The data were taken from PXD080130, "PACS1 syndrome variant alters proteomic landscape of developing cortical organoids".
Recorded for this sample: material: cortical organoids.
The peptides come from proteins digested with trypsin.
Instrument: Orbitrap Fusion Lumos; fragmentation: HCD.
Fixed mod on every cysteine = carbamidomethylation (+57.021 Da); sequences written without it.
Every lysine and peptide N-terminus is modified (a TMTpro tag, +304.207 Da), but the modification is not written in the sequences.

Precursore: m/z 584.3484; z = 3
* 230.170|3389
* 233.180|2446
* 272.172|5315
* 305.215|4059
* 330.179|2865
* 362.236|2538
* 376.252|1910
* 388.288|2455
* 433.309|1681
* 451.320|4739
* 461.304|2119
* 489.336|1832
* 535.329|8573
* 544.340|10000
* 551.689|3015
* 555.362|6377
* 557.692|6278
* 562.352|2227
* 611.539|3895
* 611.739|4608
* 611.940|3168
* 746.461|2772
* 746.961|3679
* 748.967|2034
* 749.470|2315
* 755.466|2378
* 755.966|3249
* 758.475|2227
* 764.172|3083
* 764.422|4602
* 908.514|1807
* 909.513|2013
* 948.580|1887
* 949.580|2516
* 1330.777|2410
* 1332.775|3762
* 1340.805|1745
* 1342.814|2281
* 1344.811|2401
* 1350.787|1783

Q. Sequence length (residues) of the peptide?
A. 7 amino acid residues.

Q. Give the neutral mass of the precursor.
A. 1750.023 Da; that is (m/z − 1.00728) times 3.

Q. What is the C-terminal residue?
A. Residue: lysine (K).

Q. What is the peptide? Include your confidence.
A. GVT(+79.97)PEKK
ID confidence: 0.99
Alternative assignments: none in contention

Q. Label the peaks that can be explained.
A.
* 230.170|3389 [none]
* 233.180|2446 [none]
* 272.172|5315 [none]
* 305.215|4059 [intact tag]
* 330.179|2865 [none]
* 362.236|2538 [b1]
* 376.252|1910 [none]
* 388.288|2455 [none]
* 433.309|1681 [a2]
* 451.320|4739 [y1]
* 461.304|2119 [b2]
* 489.336|1832 [none]
* 535.329|8573 [none]
* 544.340|10000 [b3-H3PO4]
* 551.689|3015 [precursor-H3PO4+++]
* 555.362|6377 [y4++]
* 557.692|6278 [none]
* 562.352|2227 [none]
* 611.539|3895 [none]
* 611.739|4608 [none]
* 611.940|3168 [none]
* 746.461|2772 [none]
* 746.961|3679 [none]
* 748.967|2034 [none]
* 749.470|2315 [none]
* 755.466|2378 [none]
* 755.966|3249 [none]
* 758.475|2227 [none]
* 764.172|3083 [none]
* 764.422|4602 [none]
* 908.514|1807 [none]
* 909.513|2013 [none]
* 948.580|1887 [none]
* 949.580|2516 [none]
* 1330.777|2410 [none]
* 1332.775|3762 [none]
* 1340.805|1745 [none]
* 1342.814|2281 [none]
* 1344.811|2401 [none]
* 1350.787|1783 [none]

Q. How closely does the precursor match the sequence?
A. The mass error is +1.3 ppm, as the calculated m/z is 584.3477.

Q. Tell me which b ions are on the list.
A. b1 and b2.

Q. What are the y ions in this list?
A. y1 and y4.

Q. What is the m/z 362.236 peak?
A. m/z 362.236 represents b1, namely the first residue (G), charge 1+.